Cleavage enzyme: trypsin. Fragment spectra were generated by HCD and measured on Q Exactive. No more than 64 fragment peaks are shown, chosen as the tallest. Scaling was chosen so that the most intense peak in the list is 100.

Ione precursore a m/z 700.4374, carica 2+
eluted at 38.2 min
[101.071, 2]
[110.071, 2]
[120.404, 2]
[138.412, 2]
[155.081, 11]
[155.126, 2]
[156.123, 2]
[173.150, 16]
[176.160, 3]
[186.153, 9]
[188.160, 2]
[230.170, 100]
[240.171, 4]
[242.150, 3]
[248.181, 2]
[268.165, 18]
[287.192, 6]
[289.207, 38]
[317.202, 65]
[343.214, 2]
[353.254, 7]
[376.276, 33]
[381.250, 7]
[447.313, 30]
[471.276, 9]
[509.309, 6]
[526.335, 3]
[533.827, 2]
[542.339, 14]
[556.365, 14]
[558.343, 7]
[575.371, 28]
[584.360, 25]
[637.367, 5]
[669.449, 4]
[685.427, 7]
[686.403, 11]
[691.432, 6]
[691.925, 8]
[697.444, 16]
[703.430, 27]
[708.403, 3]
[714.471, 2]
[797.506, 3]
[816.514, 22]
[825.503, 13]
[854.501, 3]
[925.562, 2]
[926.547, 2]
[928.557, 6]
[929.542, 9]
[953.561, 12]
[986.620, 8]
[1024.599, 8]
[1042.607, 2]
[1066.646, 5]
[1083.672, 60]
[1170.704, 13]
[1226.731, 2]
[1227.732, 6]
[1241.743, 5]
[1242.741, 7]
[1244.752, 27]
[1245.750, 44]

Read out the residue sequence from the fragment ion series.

A neutral mass of 1398.860 Da follows from the precursor at m/z 700.4374 with charge 2+.

y ions in order from the C-terminus, measured from water plus a proton (19.018):
y1 376.276: +357.258 = K(+229.16)
y2 447.313: +71.037 = A
y3 575.371: +128.058 = Q
y4 703.430: +128.059 = Q
y5 816.514: +113.084 = L/I
y7 986.620: +170.106 = a gap consistent with A + V, or G + L/I
y8 1083.672: +97.052 = P
The whole peptide (MH+) lies 316.20 above the last y ion, matching S with the terminal +229.16

b ladder, starting at 1.007 for a proton, read from the N-terminus:
b1 317.202: +316.195 = S with the terminal +229.16
b3 471.276: +154.074 = a gap consistent with G + P
b4 584.360: +113.084 = L/I
b5 697.444: +113.084 = L/I
b6 825.503: +128.059 = Q
b7 953.561: +128.058 = Q
b8 1024.599: +71.038 = A
Between the last b ion and the whole peptide (MH+ - H2O): 357.26 = K(+229.16)

b 471.276 plus y 986.620 differs from the neutral mass plus two protons by 57.02 = G

The matched peptide reads [TMT6plex]-SPGLLQQAK[TMT6plex] and has a calculated mass of 1398.860 Da. The steps do not tell L from I, so the letters chosen there are not shown by the ladders.

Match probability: 99%
Assigned peaks: 376.276 is y(1), 447.313 is y(2), 575.371 is y(3), 703.430 is y(4), 816.514 is y(5), 986.620 is y(7), 1083.672 is y(8), 542.339 is y(8) 2+, 317.202 is b(1), 471.276 is b(3), 584.360 is b(4), 697.444 is b(5), 825.503 is b(6), 953.561 is b(7), 1024.599 is b(8), 558.343 is y(3)-NH3, 686.403 is y(4)-NH3, 1066.646 is y(8)-NH3, 533.827 is y(8)-NH3 2+, 289.207 is a(1), 556.365 is a(4), 669.449 is a(5), 797.506 is a(6), 925.562 is a(7), 691.432 is precursor-H2O 2+, 691.925 is precursor-NH3 2+, 155.081 is int PG, 242.150 is int LQ, 268.165 is int PGL, 381.250 is int PGLL, 509.309 is int PGLLQ, 637.367 is int PGLLQQ, 101.071 is Imm-Q, 230.170 is cleaved tag